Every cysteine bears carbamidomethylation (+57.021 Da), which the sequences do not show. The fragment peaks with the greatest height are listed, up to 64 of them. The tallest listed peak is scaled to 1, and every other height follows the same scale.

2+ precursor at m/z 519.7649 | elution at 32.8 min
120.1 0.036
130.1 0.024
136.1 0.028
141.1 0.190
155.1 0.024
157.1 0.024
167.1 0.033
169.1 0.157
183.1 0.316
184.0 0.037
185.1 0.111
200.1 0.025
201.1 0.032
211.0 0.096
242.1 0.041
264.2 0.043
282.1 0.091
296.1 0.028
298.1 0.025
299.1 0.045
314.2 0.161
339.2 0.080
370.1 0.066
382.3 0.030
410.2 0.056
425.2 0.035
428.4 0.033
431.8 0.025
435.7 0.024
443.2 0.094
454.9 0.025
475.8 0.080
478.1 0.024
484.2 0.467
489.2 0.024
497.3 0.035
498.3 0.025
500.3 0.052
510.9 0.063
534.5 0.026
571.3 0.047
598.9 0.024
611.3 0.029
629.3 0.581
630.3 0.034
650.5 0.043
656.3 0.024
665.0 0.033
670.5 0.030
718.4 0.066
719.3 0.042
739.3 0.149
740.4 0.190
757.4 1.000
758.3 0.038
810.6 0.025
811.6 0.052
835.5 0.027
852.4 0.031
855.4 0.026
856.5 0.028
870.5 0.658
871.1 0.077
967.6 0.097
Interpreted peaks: 757.4: y5, 870.5: y6, 629.3: y4, 484.2: y7++, 141.1: a2, 740.4: y5-NH3, 314.2: y2, 169.1: b2, 739.3: y5-H2O, 185.1: y1, 967.6: y7, 443.2: y3, 282.1: b3, 410.2: b4, 264.2: b3-H2O, 758.3: y5 iso1, 425.2: y3-H2O, 630.3: y4 iso1, 852.4: y6-H2O, 611.3: y4-H2O, 296.1: y2-H2O, 435.7: y6++
Call: APIQWEER(+10.01) 99%
Formula: C40[13C]6H69N9[15N]4O14; Mass error: -1.7 ppm; Matched intensity: 69%; Bonds covered: 7 of 7; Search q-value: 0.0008; Observed mass: 1037.515 Da; Residues whose order the peaks leave open: none

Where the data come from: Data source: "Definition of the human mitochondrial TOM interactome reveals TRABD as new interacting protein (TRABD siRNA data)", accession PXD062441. The sample comes from Homo sapiens. Sample details: strain: HEK293 Flp-In T-REx; material: whole cell lysate; medium: SILAC DMEM high glucose with 10% dialyzed FBS; time: 72 h after siRNA transfection; silac mix: TRABD siRNA versus non-targeting siRNA. The proteins had been digested by trypsin. Spectra were recorded on Orbitrap Ascend using HCD fragmentation. Fragment m/z values are accurate only to about 0.5.